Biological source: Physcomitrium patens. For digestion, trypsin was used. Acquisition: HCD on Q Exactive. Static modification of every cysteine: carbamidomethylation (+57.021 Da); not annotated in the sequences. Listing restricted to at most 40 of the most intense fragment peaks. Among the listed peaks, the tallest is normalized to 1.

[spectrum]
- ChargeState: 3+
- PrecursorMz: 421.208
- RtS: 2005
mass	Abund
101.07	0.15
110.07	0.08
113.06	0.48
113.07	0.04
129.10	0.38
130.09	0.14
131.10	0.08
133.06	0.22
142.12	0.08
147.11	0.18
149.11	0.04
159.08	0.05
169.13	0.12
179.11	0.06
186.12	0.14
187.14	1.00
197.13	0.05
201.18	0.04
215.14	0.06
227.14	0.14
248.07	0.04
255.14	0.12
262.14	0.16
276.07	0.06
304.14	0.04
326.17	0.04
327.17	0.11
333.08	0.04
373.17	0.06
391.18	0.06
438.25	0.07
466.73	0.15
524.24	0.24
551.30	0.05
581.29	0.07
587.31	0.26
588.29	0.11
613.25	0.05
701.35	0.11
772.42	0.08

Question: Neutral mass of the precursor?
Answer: The calculation (m/z − 1.00728) × 3 returns 1260.602 Da.

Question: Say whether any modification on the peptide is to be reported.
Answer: No.

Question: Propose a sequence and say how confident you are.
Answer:
* TIDCGKPVEDK (confidence 0.99)

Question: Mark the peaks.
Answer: y1+ at 147.11 | y2+ at 262.14 | y3+ at 391.18 | y5+ at 587.31 | y7+ at 772.42 | y8++ at 466.73 | y9++ at 524.24 | b2+ at 215.14 | y1-H2O+ at 129.10 | y1-NH3+ at 130.09 | y3-H2O+ at 373.17 | b2-H2O+ at 197.13 | a2+ at 187.14 | GK internal at 186.12 | DCG internal at 333.08

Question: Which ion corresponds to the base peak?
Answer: Assignment for m/z 187.14: a2+, i.e. the first 2 residues (TI), charge 1+, minus CO.

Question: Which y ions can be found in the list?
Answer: y1, y2, y3, y5, y7, y8 and y9.